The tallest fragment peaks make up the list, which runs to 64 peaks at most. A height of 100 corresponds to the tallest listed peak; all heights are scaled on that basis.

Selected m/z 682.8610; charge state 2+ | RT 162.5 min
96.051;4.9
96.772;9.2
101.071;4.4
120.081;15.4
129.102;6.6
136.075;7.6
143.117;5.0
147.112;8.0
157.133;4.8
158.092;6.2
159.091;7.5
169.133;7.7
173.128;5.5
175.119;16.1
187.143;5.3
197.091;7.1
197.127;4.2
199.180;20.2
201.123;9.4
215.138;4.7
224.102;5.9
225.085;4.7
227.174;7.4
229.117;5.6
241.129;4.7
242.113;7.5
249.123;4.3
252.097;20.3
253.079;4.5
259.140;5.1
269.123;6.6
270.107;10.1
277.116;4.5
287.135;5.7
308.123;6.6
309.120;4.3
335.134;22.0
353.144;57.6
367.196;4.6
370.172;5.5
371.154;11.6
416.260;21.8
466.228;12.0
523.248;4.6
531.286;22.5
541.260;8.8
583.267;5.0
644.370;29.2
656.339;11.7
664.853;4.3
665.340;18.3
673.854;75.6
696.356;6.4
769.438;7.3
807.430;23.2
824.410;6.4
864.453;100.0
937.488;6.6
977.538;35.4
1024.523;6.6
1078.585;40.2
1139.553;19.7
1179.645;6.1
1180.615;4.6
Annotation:
- 175.119: y1 +R
- 416.260: y3 +QL
- 531.286: y4 +D
- 644.370: y5 +I
- 807.430: y6 +Y
- 864.453: y7 +G
- 977.538: y8 +L
- 1078.585: y9 +T
- 287.135: b2 +(+57.02)-QT
- 269.123: b2-H2O
- 270.107: b2-NH3
- 370.172: b3-H2O
- 371.154: b3-NH3
- 541.260: b5-NH3
- 158.092: a1
- 259.140: a2
- 673.854: precursor-H2O(2+)
- 187.143: TL-CO internal
- 197.127: TL-H2O internal
- 201.123: ID-CO internal
- 215.138: TL internal
- 229.117: ID internal
- 101.071: imm. Q
- 136.075: imm. Y
Assignment: (+57.02)-QTTLGYIDQLR
Confidence: tentative

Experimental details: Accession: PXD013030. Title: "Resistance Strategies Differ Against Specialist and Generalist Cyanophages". Sample conditions: organism: Synechococcus; treatment: cyanophage infection. Protease for the digest: trypsin. MS/MS on Q Exactive, fragmentation by HCD.